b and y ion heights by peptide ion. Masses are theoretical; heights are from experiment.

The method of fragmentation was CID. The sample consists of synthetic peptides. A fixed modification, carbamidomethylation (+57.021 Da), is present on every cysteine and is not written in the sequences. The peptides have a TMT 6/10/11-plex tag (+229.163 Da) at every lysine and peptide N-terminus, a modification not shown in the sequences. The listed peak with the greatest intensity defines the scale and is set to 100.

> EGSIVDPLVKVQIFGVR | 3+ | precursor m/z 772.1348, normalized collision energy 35
| 742.9794 | 100 | "y_11++";
| 830.4457 | 59 | "b_6";
| 850.0270 | 8 | "y_13++";
| 503.2663 | 4 | "b_3";
| 616.3503 | 4 | "b_4";
| 906.5691 | 4 | "y_14++";
| 1070.6427 | 4 | "b_16++";
| 588.3767 | 3 | "y_8++";
| 637.9109 | 3 | "y_9++";
| 715.4188 | 3 | "b_5";
| 748.9581 | 3 | "b_10++";
| 862.5215 | 3 | "b_12++";
| 978.5958 | 3 | "y_16++";
| 359.2128 | 2 | "b_1";
| 719.4199 | 2 | "y_6";
| 798.4922 | 2 | "b_11++";
| 818.4883 | 2 | "y_7";
| 919.0636 | 2 | "b_13++";
| 992.5978 | 2 | "b_14++";
| 1175.7462 | 2 | "y_8";
| 591.3613 | 1 | "y_5";
| 800.4928 | 1 | "y_12++";
| 1021.1085 | 1 | "b_15++"

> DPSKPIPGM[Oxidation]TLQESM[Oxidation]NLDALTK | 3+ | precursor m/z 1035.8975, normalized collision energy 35
| 1003.5985 | 100 | "y_7";
| 1381.2477 | 47 | "y_21++";
| 1005.5079 | 25 | "y_16++";
| 1096.6766 | 25 | "b_6";
| 661.4446 | 22 | "y_4";
| 935.0132 | 19 | "b_13++";
| 776.4716 | 17 | "y_5";
| 345.1971 | 14 | "b_1";
| 978.5292 | 14 | "b_14++";
| 1315.1846 | 14 | "b_20++";
| 870.4919 | 11 | "b_12++";
| 1165.6105 | 11 | "b_17++";
| 1223.1239 | 11 | "b_18++";
| 1366.7085 | 11 | "y_10";
| 376.2757 | 8 | "y_1";
| 477.3234 | 8 | "y_2";
| 548.8420 | 8 | "b_6++";
| 806.4626 | 8 | "b_11++";
| 886.5399 | 8 | "b_4";
| 983.5926 | 8 | "b_5";
| 1109.0684 | 8 | "b_16++";
| 1110.5763 | 8 | "y_18++";
| 1237.6660 | 8 | "y_9";
| 1258.6425 | 8 | "b_19++";
| 590.4075 | 6 | "y_3";
| 889.5556 | 6 | "y_6";
| 928.4708 | 6 | "y_14++";
| 956.9815 | 6 | "y_15++";
| 1150.6339 | 6 | "y_8";
| 1365.7084 | 6 | "b_21++";
| 749.9207 | 3 | "b_10++";
| 1052.0470 | 3 | "b_15++";
| 1062.0499 | 3 | "y_17++";
| 1494.7671 | 3 | "y_11"

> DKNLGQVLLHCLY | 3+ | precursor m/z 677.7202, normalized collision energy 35
| 720.4529 | 100 | "b_9++";
| 663.9109 | 54 | "b_8++";
| 788.9824 | 35 | "b_10++";
| 608.3314 | 25 | "y_10++";
| 607.3689 | 23 | "b_7++";
| 557.8347 | 12 | "b_6++";
| 592.2548 | 9 | "y_4";
| 665.3528 | 8 | "y_11++";
| 455.1959 | 6 | "y_3";
| 843.9818 | 3 | "y_12++";
| 345.1971 | 2 | "b_1";
| 408.7526 | 2 | "b_3++";
| 465.2946 | 2 | "b_4++";
| 493.8054 | 2 | "b_5++";
| 705.3389 | 2 | "y_5";
| 818.4229 | 2 | "y_6";
| 868.9977 | 2 | "b_11++";
| 1439.8987 | 2 | "b_9"

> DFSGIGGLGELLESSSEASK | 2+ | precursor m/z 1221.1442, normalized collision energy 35
| 1692.8854 | 100 | "y_15";
| 924.4836 | 99 | "y_7";
| 1465.7583 | 71 | "y_12";
| 1162.5941 | 69 | "b_10";
| 749.4031 | 65 | "b_5";
| 1517.8049 | 61 | "b_13";
| 1053.5261 | 59 | "y_8";
| 636.3190 | 56 | "b_4";
| 976.5301 | 54 | "b_8";
| 1166.6102 | 54 | "y_9";
| 1279.6943 | 54 | "y_10";
| 863.4460 | 45 | "b_7";
| 1388.7623 | 42 | "b_12";
| 1275.6782 | 40 | "b_11";
| 750.4195 | 39 | "y_5";
| 534.3448 | 37 | "y_3";
| 806.4246 | 36 | "b_6";
| 837.4515 | 34 | "y_6";
| 579.2976 | 32 | "b_3";
| 1635.8639 | 27 | "y_14";
| 463.3078 | 26 | "y_2";
| 1862.9908 | 23 | "y_17";
| 1033.5516 | 22 | "b_9";
| 492.2656 | 20 | "b_2";
| 1907.9436 | 20 | "b_17";
| 1578.8424 | 16 | "y_13";
| 376.2757 | 15 | "y_1";
| 1408.7368 | 14 | "y_11";
| 1604.8369 | 12 | "b_14";
| 1950.0228 | 12 | "y_18";
| 1978.9807 | 12 | "b_18";
| 1805.9694 | 11 | "y_16";
| 663.3875 | 9 | "y_4";
| 1691.8689 | 8 | "b_15";
| 345.1971 | 7 | "b_1";
| 1049.0493 | 6 | "y_19++";
| 975.5151 | 3 | "y_18++";
| 1778.9010 | 3 | "b_16";
| 733.3828 | 2 | "y_12++";
| 931.9991 | 2 | "y_17++";
| 903.4883 | 1 | "y_16++"

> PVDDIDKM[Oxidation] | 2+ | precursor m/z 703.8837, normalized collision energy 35
| 884.4563 | 100 | "b_6";
| 541.3184 | 83 | "b_3";
| 621.3607 | 78 | "b_7++";
| 523.3112 | 56 | "y_2";
| 656.3453 | 55 | "b_4";
| 866.4491 | 43 | "y_5";
| 751.4221 | 26 | "y_4";
| 426.2914 | 9 | "b_2";
| 638.3381 | 9 | "y_3";
| 981.4760 | 9 | "y_6";
| 769.4293 | 6 | "b_5";
| 540.7759 | 5 | "y_7++";
| 1241.7142 | 4 | "b_7";
| 376.2147 | 2 | "y_4++";
| 1080.5444 | 2 | "y_7"

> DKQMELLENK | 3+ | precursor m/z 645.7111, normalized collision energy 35
| 545.8020 | 100 | "b_5++";
| 602.3440 | 85 | "b_6++";
| 619.3613 | 43 | "y_3";
| 490.3187 | 33 | "y_2";
| 658.8860 | 33 | "b_7++";
| 723.4073 | 33 | "b_8++";
| 732.4453 | 32 | "y_4";
| 795.9681 | 31 | "y_9++";
| 845.5294 | 22 | "y_5";
| 481.2807 | 20 | "b_4++";
| 376.2757 | 18 | "y_1";
| 345.1971 | 13 | "b_1";
| 415.7604 | 10 | "b_3++";
| 780.4288 | 9 | "b_9++";
| 974.5720 | 8 | "y_6";
| 351.7312 | 4 | "b_2++";
| 617.3392 | 3 | "y_8++";
| 702.4550 | 3 | "b_2";
| 1090.5967 | 3 | "b_5";
| 1105.6124 | 3 | "y_7";
| 1203.6808 | 3 | "b_6";
| 961.5541 | 2 | "b_4";
| 1316.7648 | 2 | "b_7";
| 830.5136 | 1 | "b_3";
| 1233.6710 | 1 | "y_8"

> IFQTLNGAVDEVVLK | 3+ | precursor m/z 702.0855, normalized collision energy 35
| 376.2757 | 100 | "y_1";
| 489.3598 | 64 | "y_2";
| 588.4282 | 45 | "y_3";
| 687.4966 | 30 | "y_4";
| 490.3227 | 21 | "b_2";
| 693.4137 | 17 | "y_11++";
| 636.8717 | 9 | "y_10++";
| 832.5130 | 9 | "b_5";
| 931.5662 | 6 | "y_6";
| 1173.6830 | 6 | "b_9";
| 343.2543 | 5 | "b_1";
| 344.2520 | 5 | "y_4++";
| 743.9376 | 5 | "y_12++";
| 946.5559 | 5 | "b_6";
| 1074.6145 | 5 | "b_8";
| 579.8502 | 3 | "y_9++";
| 618.3813 | 3 | "b_3";
| 816.5392 | 3 | "y_5";
| 1030.6345 | 3 | "y_7";
| 245.1835 | 2 | "y_2++";
| 515.8209 | 2 | "y_7++";
| 719.4290 | 2 | "b_4";
| 807.9669 | 2 | "y_13++";
| 881.5010 | 2 | "y_14++"

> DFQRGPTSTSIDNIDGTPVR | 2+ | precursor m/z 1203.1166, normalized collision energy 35
| 1031.5471 | 100 | "b_7";
| 1534.7699 | 65 | "b_12";
| 529.3093 | 61 | "y_5";
| 871.4632 | 60 | "y_8";
| 1876.9238 | 54 | "b_15";
| 1629.8079 | 10 | "y_16";
| 938.9656 | 7 | "b_15++";
| 776.4252 | 5 | "b_4";
| 986.4902 | 4 | "y_9";
| 1116.0607 | 4 | "b_19++";
| 767.8886 | 3 | "b_12++";
| 930.4995 | 3 | "b_6";
| 1186.6062 | 3 | "y_11";
| 620.3242 | 2 | "b_3";
| 644.3362 | 2 | "y_6";
| 824.9100 | 2 | "b_13++";
| 833.4467 | 2 | "b_5";
| 893.4581 | 2 | "y_17++";
| 967.4763 | 2 | "b_16++";
| 1118.5792 | 2 | "b_8";
| 1287.6539 | 2 | "y_12";
| 1374.6859 | 2 | "y_13";
| 1419.7429 | 2 | "b_11";
| 1572.7864 | 2 | "y_15";
| 371.2401 | 1 | "y_3";
| 492.2656 | 1 | "b_2";
| 757.4203 | 1 | "y_7";
| 957.4874 | 1 | "y_18++";
| 1018.0001 | 1 | "b_17++";
| 1066.5265 | 1 | "b_18++";
| 1099.5742 | 1 | "y_10";
| 1306.6589 | 1 | "b_10";
| 1648.8129 | 1 | "b_13";
| 1761.8969 | 1 | "b_14"

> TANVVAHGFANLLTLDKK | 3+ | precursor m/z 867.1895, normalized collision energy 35
| 848.5605 | 100 | "y_3";
| 367.2704 | 45 | "y_2++";
| 656.3540 | 45 | "b_11++";
| 839.5188 | 36 | "y_11++";
| 1062.6923 | 33 | "y_5";
| 712.8960 | 32 | "b_12++";
| 714.4348 | 29 | "b_5";
| 908.0483 | 29 | "y_12++";
| 993.1010 | 29 | "y_14++";
| 785.4719 | 27 | "b_6";
| 811.0081 | 26 | "y_10++";
| 1867.0275 | 24 | "b_16";
| 615.3663 | 23 | "b_4";
| 733.5336 | 21 | "y_2";
| 1175.7764 | 21 | "y_6";
| 769.4380 | 20 | "b_13++";
| 943.5668 | 19 | "y_13++";
| 490.2798 | 14 | "b_8++";
| 961.6447 | 14 | "y_4";
| 1135.1753 | 14 | "y_17++";
| 563.8140 | 13 | "b_9++";
| 376.2757 | 12 | "y_1";
| 599.3325 | 12 | "b_10++";
| 922.5308 | 12 | "b_7";
| 1112.6464 | 12 | "b_17++";
| 1099.6567 | 11 | "y_16++";
| 934.0174 | 10 | "b_16++";
| 516.2979 | 9 | "b_3";
| 737.4739 | 9 | "y_9++";
| 588.3918 | 8 | "y_6++";
| 701.9553 | 7 | "y_8++";
| 1402.9033 | 7 | "y_8";
| 461.7690 | 6 | "b_7++";
| 531.8498 | 6 | "y_5++";
| 819.9619 | 6 | "b_14++";
| 402.2550 | 4 | "b_2";
| 481.3260 | 4 | "y_4++";
| 644.9338 | 4 | "y_7++";
| 876.5039 | 4 | "b_15++";
| 979.5522 | 4 | "b_8";
| 1197.6577 | 4 | "b_10";
| 1311.7007 | 4 | "b_11";
| 1473.9404 | 4 | "y_9";
| 1678.0304 | 4 | "y_11";
| 424.7839 | 3 | "y_3++";
| 1042.6353 | 3 | "y_15++";
| 1126.6206 | 3 | "b_9";
| 1288.8605 | 3 | "y_7";
| 1424.7848 | 3 | "b_12";
| 331.2179 | 2 | "b_1";
| 1537.8688 | 2 | "b_13";
| 1621.0089 | 2 | "y_10";
| 1752.0006 | 1 | "b_15"

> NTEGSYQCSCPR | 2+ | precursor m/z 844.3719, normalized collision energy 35
| 1114.4404 | 100 | "y_9";
| 574.3034 | 49 | "b_3";
| 1009.4788 | 38 | "b_7";
| 1344.5308 | 36 | "y_11";
| 1243.4830 | 30 | "y_10";
| 718.3569 | 29 | "b_5";
| 344.2131 | 23 | "b_1";
| 881.4202 | 21 | "b_6";
| 1416.5721 | 21 | "b_10";
| 679.2650 | 20 | "y_5";
| 807.3236 | 19 | "y_6";
| 970.3870 | 18 | "y_7";
| 445.2608 | 17 | "b_2";
| 631.3249 | 16 | "b_4";
| 1057.4189 | 16 | "y_8";
| 1169.5094 | 14 | "b_8";
| 1256.5415 | 12 | "b_9";
| 519.2344 | 11 | "y_4";
| 432.2024 | 8 | "y_3";
| 1513.6249 | 8 | "b_11";
| 272.1717 | 6 | "y_2";
| 557.7239 | 5 | "y_9++";
| 529.2131 | 2 | "y_8++"

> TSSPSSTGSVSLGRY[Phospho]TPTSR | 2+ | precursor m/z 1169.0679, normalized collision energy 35
| 1120.5684 | 100 | "b_10";
| 1082.0121 | 2 | "b_19++";
| 1130.5354 | 2 | "y_9";
| 460.2514 | 1 | "y_4";
| 505.2820 | 1 | "b_3";
| 877.4465 | 1 | "b_7";
| 916.9305 | 1 | "y_17++";
| 960.4299 | 1 | "y_7";
| 1003.9626 | 1 | "y_19++";
| 1217.5674 | 1 | "y_10"